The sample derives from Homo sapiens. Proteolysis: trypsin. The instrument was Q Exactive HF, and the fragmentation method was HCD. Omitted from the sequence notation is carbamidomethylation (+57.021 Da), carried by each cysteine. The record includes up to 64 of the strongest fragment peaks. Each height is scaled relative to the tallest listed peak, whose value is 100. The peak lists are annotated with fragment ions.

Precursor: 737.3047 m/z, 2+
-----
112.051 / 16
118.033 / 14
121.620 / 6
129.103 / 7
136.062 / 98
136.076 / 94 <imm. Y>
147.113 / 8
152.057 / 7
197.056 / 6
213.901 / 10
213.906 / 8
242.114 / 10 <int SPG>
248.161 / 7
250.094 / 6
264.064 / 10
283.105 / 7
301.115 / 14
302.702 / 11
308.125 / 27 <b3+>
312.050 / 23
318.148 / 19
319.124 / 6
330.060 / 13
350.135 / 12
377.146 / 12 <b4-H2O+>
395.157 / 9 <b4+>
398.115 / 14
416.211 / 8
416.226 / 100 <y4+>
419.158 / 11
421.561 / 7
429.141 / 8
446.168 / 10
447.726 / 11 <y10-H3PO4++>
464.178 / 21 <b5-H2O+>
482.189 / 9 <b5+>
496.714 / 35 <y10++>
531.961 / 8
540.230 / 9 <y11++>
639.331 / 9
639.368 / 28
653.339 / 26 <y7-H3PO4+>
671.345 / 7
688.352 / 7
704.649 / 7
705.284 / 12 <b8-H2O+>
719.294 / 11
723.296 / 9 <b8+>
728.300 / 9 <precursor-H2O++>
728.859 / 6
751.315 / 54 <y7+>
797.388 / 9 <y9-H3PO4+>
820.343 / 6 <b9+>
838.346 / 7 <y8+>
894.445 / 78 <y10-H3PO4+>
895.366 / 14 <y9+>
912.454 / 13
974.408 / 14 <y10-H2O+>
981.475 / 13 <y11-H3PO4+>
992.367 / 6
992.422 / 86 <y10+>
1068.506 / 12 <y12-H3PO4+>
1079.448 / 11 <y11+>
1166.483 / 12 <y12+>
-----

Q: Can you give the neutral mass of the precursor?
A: Using (m/z − 1.00728) × 2, the mass is 1472.595 Da.

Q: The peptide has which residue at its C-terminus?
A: Arginine (R).

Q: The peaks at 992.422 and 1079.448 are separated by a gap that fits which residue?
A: Peak-to-peak difference 87.026; matches serine (S), residue mass 87.032.

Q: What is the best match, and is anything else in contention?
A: SGYSSPGSPGT[Phospho]PGSR (confidence 98%)

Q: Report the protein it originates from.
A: Microtubule-associated protein tau (MAPT, P10636), residues 512 to 526.

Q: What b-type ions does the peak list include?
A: b3, b4, b5, b8 and b9.

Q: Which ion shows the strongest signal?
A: That peak, m/z 416.226, is y4+: the last 4 residues (PGSR), charge 1+.

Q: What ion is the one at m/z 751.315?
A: m/z: 751.315 | Ion: y7+ | Description: the last 7 residues (PGTPGSR), charge 1+